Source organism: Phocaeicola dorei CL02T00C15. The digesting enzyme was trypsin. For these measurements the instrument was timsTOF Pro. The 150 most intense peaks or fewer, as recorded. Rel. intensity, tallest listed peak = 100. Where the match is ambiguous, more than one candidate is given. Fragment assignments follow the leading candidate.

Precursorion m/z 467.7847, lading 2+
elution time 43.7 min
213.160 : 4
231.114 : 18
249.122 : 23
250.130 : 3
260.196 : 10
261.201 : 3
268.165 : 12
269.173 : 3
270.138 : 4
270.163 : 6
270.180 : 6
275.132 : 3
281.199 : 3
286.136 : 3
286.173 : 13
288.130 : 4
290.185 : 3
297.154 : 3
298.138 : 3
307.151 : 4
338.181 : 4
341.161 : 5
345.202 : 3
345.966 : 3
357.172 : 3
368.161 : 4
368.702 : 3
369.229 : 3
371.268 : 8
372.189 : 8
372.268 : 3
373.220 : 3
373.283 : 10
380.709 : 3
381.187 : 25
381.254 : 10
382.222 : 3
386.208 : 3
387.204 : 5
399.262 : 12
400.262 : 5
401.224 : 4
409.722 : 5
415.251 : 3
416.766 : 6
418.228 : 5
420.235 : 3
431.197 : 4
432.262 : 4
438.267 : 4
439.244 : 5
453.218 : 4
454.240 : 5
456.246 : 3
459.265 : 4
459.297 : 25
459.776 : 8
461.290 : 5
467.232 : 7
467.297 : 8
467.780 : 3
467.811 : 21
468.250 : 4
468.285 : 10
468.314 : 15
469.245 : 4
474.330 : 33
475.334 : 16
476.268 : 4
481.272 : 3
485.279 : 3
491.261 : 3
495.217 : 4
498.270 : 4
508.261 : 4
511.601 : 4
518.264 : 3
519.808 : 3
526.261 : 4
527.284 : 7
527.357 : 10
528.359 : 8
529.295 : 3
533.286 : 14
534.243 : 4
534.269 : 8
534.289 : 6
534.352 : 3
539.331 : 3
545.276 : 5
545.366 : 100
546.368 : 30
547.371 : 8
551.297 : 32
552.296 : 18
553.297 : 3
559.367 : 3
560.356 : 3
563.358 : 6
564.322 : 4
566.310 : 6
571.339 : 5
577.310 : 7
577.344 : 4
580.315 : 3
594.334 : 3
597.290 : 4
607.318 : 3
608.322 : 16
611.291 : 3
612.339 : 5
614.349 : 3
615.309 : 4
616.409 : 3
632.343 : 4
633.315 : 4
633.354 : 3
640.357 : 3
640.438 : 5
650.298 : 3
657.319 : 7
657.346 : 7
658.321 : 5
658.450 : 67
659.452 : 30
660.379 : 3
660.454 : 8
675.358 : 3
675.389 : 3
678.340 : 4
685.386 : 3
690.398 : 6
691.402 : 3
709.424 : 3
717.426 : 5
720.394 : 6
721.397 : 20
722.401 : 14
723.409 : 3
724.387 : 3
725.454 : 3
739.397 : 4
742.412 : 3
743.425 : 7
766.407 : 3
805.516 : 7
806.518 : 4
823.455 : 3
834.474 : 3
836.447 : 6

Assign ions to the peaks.
a2	249.122
y2	260.196
y2 isotope	261.201
b3-H2O	372.189
y3	373.283
int. IATI	399.262
int. IATI isotope	400.262
parent-NH3 2+	459.265
y4	474.330
y4 isotope	475.334
y5-H2O	527.357
y5	545.366
y5 isotope	546.368
y5 2nd isotope	547.371
y6-H2O	640.438
y6	658.450
y6 isotope	659.452
y6 2nd isotope	660.454
b6	675.358
y7	805.516
y7 isotope	806.518

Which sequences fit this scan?
EFIATIIK
Est. probability: 99%